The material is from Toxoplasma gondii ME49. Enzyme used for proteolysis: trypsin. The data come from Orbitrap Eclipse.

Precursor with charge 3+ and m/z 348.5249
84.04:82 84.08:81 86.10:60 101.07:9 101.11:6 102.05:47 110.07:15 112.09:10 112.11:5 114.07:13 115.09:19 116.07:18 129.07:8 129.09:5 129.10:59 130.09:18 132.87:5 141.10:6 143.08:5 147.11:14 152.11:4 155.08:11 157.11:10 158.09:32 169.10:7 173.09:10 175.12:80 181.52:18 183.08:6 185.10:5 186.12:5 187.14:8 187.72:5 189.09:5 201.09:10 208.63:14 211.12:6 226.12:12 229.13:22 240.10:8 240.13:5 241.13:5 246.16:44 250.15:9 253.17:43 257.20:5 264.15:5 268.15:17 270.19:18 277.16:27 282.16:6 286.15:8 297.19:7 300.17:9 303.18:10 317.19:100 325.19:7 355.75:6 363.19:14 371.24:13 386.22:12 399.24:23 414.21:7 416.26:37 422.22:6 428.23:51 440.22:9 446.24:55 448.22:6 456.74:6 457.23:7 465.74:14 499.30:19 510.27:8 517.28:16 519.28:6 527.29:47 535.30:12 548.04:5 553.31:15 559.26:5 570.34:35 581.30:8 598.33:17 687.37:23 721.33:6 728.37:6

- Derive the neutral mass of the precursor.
  1042.553 Da = 3 × (m/z − 1.00728).

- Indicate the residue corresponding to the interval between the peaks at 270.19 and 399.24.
  Measured gap 129.05 versus residue mass 129.04: a match to glutamate (E).

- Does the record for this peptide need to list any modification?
  No reportable modification.

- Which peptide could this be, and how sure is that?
  IREQAEAAR - 99%

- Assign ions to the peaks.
  imm E-H2O 84.04; imm L/I 86.10; imm Q 101.07; imm E 102.05; imm R-NH3 112.09; internal AA-CO 115.09; internal AA 143.08; y1-H2O 157.11; y1-NH3 158.09; internal AE-CO 173.09; y1 175.12; internal AE-H2O 183.08; internal AE 201.09; y2-NH3 229.13; y2 246.16; b2-NH3 253.17; b4^2+ 264.15; b2 270.19; internal RE 286.15; y3-NH3 300.17; y3 317.19; a3 371.24; b3 399.24; internal REQ 414.21; y4-H2O 428.23; y4 446.24; y8-H2O^2+ 456.74; y8-NH3^2+ 457.23; y8^2+ 465.74; a4 499.30; b4-NH3 510.27; y5 517.28; b4 527.29; a5 570.34; b5-NH3 581.30; b5 598.33

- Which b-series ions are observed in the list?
  b2, b3, b4 and b5.